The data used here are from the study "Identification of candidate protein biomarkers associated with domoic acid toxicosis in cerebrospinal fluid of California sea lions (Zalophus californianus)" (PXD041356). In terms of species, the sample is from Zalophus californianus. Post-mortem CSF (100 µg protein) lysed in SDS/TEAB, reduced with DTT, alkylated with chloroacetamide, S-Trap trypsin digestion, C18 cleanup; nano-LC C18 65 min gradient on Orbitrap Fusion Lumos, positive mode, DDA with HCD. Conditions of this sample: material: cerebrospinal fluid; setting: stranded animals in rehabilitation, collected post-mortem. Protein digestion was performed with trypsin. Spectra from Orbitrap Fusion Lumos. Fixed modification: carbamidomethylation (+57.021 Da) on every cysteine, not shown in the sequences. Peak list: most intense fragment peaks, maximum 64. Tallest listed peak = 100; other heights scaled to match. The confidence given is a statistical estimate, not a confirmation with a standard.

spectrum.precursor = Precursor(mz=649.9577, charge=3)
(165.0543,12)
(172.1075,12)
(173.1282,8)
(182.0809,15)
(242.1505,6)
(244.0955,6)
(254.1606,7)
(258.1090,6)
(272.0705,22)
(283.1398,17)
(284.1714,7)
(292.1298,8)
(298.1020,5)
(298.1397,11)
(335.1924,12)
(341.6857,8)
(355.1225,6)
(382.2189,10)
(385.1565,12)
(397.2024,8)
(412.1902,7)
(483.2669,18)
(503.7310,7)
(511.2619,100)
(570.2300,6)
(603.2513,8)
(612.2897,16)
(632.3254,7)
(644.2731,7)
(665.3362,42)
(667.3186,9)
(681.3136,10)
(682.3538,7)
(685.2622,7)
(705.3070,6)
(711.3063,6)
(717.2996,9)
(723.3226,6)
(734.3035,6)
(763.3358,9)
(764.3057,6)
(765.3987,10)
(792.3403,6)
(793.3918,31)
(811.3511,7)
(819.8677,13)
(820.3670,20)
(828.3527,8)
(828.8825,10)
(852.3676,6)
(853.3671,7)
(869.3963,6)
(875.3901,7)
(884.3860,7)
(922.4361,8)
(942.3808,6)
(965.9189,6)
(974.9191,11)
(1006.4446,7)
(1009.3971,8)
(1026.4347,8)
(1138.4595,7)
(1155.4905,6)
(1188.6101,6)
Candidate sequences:
* RPGAEPGQEGSTGHYNQY (prob. 0.99)
Mods: none; Calculated monoisotopic mass: 1946.8507 Da; Error: +0.3 ppm; Protein match: Fibronectin (FN1, A0A6J2CJR6); Residues: 2427-2444
Fragment ions:
ion	m/z
b5	511.2619
b7	665.3362
b8	793.3918
b16 2+ iso1	820.3670
a5	483.2669
PGQ internal	283.1398
y1	182.0809
b16 2+	819.8677
AEP internal	298.1397
b4	382.2189
a8	765.3987
b14 2+	681.3136
y9-NH3	1009.3971
b8 2+	397.2024
y2-H2O	292.1298
y9	1026.4347
b9	922.4361
b2	254.1606
b16-NH3 2+	811.3511
b17-NH3 2+	875.3901
QE internal	258.1090
y6-NH3	764.3057